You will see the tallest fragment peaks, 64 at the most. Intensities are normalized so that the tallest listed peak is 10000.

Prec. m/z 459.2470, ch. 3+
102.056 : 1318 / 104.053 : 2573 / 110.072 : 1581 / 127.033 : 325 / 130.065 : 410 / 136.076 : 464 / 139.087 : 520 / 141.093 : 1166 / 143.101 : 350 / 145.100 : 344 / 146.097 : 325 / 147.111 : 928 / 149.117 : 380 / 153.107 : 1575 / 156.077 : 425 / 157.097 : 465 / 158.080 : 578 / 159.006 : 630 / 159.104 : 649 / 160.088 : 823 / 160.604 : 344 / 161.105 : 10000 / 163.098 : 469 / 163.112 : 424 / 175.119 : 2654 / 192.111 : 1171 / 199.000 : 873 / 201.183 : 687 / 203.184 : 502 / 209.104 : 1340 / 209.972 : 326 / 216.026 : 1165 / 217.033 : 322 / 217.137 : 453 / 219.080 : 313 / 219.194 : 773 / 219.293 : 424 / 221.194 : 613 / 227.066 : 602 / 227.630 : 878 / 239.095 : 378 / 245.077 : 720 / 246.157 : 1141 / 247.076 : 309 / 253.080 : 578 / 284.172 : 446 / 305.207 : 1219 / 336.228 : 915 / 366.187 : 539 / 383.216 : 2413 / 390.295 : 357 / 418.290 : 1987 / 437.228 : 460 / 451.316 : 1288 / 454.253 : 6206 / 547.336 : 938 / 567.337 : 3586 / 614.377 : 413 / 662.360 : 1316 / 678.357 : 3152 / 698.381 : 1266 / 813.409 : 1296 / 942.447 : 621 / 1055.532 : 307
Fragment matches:
y4	454.25
y5	567.34
y1	175.12
imm M	104.05
y3	383.22
imm H	110.07
imm E	102.06
y3 2+	192.11
y2	246.16
b2	547.34
y4 2+	227.63
y3-NH3	366.19
y4-NH3	437.23
y5 2+	284.17
Interpretation: [iTRAQ8plex]-LEDM[Oxidation]LAHAR, almost certain
Chemical formula: C51[13C]7H98N17[15N]O18S
Cleavages seen: 6 of 8
Neutral mass: 1374.719 Da
Termini: one end was not made by the enzyme

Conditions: Biological source: Penaeus vannamei. Experimental condition: material: hepatopancreas; treatment: white spot syndrome virus infection; time: 12 h post infection. Enzyme: trypsin. Recorded on Q Exactive HF.